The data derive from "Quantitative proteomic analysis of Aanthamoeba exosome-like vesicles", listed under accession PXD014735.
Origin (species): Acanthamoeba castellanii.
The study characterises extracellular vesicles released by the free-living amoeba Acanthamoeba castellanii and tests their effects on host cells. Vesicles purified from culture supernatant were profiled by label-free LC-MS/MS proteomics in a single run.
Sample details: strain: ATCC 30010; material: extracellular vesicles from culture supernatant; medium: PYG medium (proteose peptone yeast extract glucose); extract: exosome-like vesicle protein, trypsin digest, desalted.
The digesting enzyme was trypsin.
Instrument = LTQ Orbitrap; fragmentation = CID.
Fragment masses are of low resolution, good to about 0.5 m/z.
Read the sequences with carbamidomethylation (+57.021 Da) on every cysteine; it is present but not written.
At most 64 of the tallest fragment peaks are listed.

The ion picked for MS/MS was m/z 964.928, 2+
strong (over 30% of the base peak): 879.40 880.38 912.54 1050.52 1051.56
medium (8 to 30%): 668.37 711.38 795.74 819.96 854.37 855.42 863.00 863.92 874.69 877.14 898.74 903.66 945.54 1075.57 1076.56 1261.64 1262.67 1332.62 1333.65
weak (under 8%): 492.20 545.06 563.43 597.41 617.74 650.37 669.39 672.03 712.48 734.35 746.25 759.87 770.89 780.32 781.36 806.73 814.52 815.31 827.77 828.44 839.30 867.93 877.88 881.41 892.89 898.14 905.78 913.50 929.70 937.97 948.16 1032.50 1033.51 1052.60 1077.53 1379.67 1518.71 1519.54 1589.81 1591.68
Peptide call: FMDRDDVPVWAGEAYAS (confidence 0.99)
Modifications: none | Molecular formula: C86H121N21O28S | Calculated monoisotopic mass: 1927.8411 Da | Bonds covered: 9 of 16 | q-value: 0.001 | Protein's organism: Acanthamoeba castellanii | Residues whose order the peaks leave open: F1-R4, P8-V9, G12-A14
Matched peaks: y6 = 597.41; y7 = 668.37; y8 = 854.37; y10 = 1050.52; y13 = 1379.67; b6 = 780.32; b7 = 879.40; b9 = 1075.57; b10 = 1261.64; b11 = 1332.62; b14 = 1589.81; b15^2 = 877.14; b16^2 = 912.54; y7-18 = 650.37; y10-18 = 1032.50; y7 iso1 = 669.39; b6 iso1 = 781.36; y8 iso1 = 855.42; b7 iso1 = 880.38; y10 iso1 = 1051.56; b9 iso1 = 1076.56; b11 iso1 = 1333.65